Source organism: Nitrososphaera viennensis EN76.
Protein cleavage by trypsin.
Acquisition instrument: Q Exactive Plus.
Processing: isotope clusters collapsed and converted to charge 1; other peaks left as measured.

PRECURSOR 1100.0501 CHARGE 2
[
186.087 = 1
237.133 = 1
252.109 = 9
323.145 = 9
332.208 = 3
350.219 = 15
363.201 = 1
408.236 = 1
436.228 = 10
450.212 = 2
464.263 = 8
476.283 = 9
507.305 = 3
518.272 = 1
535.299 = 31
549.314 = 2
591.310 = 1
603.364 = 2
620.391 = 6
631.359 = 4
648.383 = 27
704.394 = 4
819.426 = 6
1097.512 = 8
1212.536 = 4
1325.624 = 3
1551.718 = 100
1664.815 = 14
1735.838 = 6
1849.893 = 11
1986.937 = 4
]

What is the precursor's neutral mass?
2198.086 Da, obtained as 2 × (m/z − 1.00728).

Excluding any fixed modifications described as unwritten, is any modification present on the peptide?
None to report.

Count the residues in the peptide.
19 residues long.

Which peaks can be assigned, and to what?
- 363.20: y3+ +STR
- 476.28: y4+ +L
- 591.31: y5+ +D
- 704.39: y6+ +I
- 819.43: y7+ +D
- 1097.51: y9+ +YD
- 1212.54: y10+ +D
- 1325.62: y11+ +L
- 1551.72: y13+ +PE
- 1664.82: y14+ +L
- 1735.84: y15+ +A
- 1849.89: y16+ +N
- 1986.94: y17+ +H
- 350.22: b3+ +LVH
- 464.26: b4+ +N
- 535.30: b5+ +A
- 648.38: b6+ +L
- 332.21: b3-H2O+
- 518.27: b5-NH3+
- 631.36: b6-NH3+
- 507.31: a5+
- 620.39: a6+
- 186.09: NA internal
- 237.13: VH internal
- 252.11: HN internal
- 323.15: HNA internal
- 436.23: HNAL internal

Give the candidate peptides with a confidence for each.
1. LVHNALPELDYDDIDLSTR, probability 0.99